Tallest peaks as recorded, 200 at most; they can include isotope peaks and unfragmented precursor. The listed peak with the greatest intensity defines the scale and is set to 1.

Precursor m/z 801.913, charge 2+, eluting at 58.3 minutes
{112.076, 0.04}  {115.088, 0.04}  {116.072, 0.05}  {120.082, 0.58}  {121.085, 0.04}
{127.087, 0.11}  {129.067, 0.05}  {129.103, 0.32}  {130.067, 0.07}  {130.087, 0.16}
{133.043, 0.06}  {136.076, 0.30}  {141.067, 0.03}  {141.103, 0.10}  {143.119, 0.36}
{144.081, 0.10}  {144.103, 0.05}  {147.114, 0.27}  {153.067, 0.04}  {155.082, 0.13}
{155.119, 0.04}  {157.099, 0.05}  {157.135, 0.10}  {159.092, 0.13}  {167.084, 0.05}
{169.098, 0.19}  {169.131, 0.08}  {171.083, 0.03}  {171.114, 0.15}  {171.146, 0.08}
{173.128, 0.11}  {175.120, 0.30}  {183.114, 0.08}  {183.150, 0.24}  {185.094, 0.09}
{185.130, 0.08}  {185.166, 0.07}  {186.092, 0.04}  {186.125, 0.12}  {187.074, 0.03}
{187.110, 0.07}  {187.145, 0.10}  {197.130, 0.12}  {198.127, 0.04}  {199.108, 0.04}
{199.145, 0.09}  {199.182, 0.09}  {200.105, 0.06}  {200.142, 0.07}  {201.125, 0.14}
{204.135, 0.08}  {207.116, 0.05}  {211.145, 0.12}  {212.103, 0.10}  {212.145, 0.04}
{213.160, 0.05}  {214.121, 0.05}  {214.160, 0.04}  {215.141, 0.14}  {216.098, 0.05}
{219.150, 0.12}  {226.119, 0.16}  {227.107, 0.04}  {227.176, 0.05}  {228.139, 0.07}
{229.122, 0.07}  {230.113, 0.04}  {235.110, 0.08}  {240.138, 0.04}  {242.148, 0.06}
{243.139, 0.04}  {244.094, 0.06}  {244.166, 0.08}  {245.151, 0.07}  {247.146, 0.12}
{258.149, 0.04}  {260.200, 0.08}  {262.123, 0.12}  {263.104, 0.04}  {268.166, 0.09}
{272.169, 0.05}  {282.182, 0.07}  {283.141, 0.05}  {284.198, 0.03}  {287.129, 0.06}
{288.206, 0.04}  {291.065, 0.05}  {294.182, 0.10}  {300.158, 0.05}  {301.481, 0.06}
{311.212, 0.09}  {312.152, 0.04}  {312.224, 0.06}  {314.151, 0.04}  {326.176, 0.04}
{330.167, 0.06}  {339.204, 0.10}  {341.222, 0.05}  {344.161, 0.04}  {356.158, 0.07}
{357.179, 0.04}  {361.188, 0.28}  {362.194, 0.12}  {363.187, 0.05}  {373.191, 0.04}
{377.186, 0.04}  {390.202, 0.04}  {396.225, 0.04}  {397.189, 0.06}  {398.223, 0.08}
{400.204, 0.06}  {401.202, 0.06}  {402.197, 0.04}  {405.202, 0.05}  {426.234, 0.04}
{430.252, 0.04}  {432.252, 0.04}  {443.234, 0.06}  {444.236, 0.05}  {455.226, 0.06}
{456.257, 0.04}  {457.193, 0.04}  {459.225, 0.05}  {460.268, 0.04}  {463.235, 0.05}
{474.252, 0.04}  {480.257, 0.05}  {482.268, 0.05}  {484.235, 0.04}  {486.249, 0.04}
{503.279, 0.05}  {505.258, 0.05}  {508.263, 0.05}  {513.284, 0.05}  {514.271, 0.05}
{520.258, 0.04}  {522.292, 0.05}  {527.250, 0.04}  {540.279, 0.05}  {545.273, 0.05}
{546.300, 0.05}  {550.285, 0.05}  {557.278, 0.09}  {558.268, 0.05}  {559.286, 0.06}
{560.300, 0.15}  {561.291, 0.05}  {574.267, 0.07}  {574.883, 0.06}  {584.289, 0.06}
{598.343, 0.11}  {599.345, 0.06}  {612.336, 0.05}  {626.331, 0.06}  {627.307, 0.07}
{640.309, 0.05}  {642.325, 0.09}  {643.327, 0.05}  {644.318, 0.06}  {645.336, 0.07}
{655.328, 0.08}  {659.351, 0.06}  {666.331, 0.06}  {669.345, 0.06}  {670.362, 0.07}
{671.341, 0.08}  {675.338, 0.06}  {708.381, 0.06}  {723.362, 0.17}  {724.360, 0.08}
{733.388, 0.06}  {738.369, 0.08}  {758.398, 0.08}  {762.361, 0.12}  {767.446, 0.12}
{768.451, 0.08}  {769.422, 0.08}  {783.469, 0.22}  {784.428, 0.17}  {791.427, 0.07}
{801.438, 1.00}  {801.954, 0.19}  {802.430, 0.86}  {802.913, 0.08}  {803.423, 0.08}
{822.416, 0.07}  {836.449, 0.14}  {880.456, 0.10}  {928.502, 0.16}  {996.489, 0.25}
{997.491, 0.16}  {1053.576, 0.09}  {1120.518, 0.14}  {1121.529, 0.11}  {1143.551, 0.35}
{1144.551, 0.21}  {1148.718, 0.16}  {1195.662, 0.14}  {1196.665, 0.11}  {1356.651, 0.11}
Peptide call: VFNVFC(+57.02)LYGNVE(+14.02)K [good]
Modifications: carbamidomethylation on C6 and methylation on E12
Theoretical neutral mass: 1601.7912 Da
Intensity explained: 23%
From protein: Heterogeneous nuclear ribonucleoprotein L (HNRNPL, P14866)
Organism: Homo sapiens
Order taken from the database: V1-F2, N10-E12
Marked peaks: 120.082 = imm. F, 121.085 = imm. F isotope, 129.103 = y1-H2O+, 130.087 = y1-NH3+, 133.043 = imm. C(cam), 136.076 = imm. Y, 147.114 = y1+, 219.150 = a2+, 247.146 = b2+, 344.161 = b3-NH3+, 357.179 = internal-NVE(+14.02), 361.188 = b3+, 362.194 = b3+ isotope, 443.234 = b4-NH3+, 486.249 = y4-NH3+, 503.279 = y4+, 520.258 = internal-VFC(+57.02)L, 560.300 = y5+, 723.362 = y6+, 724.360 = y6+ isotope, 836.449 = y7+, 880.456 = b7+, 996.489 = y8+, 997.491 = y8+ isotope, 1143.551 = y9+, 1144.551 = y9+ isotope, 1356.651 = y11+

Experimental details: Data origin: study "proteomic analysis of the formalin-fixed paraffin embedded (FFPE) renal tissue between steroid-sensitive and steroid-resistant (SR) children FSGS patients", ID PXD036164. The sample originates from Homo sapiens. Sample details: material: kidney biopsy, formalin-fixed paraffin-embedded; clinical group: focal segmental glomerulosclerosis (children). The peptides come from proteins digested with trypsin. Recorded with HCD fragmentation (instrument: Q Exactive HF).